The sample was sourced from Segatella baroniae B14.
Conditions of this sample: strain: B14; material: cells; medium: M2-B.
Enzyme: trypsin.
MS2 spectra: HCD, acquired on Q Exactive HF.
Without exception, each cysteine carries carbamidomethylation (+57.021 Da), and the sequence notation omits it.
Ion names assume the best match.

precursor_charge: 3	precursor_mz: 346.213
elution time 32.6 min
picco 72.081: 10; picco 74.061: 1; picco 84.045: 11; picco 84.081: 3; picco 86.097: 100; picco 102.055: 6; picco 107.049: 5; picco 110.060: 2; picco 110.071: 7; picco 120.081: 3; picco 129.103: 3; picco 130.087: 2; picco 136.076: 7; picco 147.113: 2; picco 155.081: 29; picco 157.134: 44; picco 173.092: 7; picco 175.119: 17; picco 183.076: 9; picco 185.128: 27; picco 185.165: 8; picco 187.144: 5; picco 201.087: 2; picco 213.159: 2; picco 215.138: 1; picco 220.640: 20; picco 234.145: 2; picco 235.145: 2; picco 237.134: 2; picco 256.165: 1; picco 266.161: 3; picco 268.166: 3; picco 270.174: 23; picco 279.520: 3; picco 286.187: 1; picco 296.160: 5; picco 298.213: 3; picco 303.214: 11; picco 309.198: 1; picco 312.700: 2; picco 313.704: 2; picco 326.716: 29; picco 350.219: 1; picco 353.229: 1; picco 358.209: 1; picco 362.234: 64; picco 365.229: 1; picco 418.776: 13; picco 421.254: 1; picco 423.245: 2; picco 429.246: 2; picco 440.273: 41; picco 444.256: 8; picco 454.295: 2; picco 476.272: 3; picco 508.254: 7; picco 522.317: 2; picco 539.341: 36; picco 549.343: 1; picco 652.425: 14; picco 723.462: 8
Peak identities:
mz,ion
175.119,y_1+
303.214,y_2+
440.273,y_3+
220.640,y_3++
539.341,y_4+
270.174,y_4++
652.425,y_5+
326.716,y_5++
723.462,y_6+
362.234,y_6++
418.776,y_7++
279.520,y_7+++
454.295,y_8++
201.087,b_2+
286.187,y_2-NH3+
423.245,y_3-NH3+
522.317,y_4-NH3+
183.076,b_2-H2O+
296.160,b_3-H2O+
102.055,a_1+
173.092,a_2+
157.134,internal AL-CO
185.128,internal AL
185.165,internal LV-CO
213.159,internal LV
237.134,internal VH
256.165,internal ALA
266.161,internal HK
298.213,internal LAL
350.219,internal LVH
365.229,internal VHK
421.254,internal ALVH
72.081,imm V
84.045,imm E-H2O
84.081,imm K-NH3
86.097,imm L/I
110.071,imm H
Likeliest peptide: EALALVHKR
Confidence: confident
Also possible: none found
Modified residues: none; Chemical formula: C46H81N15O12; Bonds covered: 8 of 8; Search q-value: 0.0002; Observed mass: 1035.617 Da; Order taken from the database: none